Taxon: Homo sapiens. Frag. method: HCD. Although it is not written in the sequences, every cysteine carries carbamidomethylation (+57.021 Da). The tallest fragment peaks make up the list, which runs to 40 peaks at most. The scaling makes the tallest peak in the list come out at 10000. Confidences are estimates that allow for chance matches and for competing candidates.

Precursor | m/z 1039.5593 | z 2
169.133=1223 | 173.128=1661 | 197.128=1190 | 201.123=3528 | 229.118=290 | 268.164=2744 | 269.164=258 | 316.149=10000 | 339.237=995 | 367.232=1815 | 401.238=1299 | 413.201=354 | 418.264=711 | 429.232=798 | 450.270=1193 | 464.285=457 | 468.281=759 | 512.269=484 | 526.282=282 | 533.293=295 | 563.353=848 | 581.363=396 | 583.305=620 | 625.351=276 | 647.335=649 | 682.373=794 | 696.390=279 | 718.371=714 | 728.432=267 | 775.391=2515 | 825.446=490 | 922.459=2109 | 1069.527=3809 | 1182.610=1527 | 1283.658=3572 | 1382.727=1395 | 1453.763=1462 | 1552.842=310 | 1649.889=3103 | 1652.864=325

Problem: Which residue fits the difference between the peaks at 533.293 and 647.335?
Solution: Gap 114.042: asparagine (N), residue mass 114.043.

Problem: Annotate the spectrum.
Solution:
- y4, 418.264
- y5, 533.293
- y6, 647.335
- y7, 718.371
- y8, 775.391
- y9, 922.459
- y10, 1069.527
- y11, 1182.610
- y12, 1283.658
- y13, 1382.727
- y14, 1453.763
- y15, 1552.842
- y16, 1649.889
- y16++, 825.446
- b2, 201.123
- b3, 316.149
- b4, 429.232
- b5, 526.282
- b6, 625.351
- b7, 696.390
- y4-NH3, 401.238
- a2, 173.128
- internal-PV-CO, 169.133
- internal-PV, 197.128
- internal-LD, 229.118
- internal-PVA, 268.164
- internal-PVAV, 367.232
- internal-PVAVT, 468.281
- internal-PVAVTI, 581.363

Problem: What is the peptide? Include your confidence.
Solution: SLDIPVAVTIFFGANDSALK (near certain)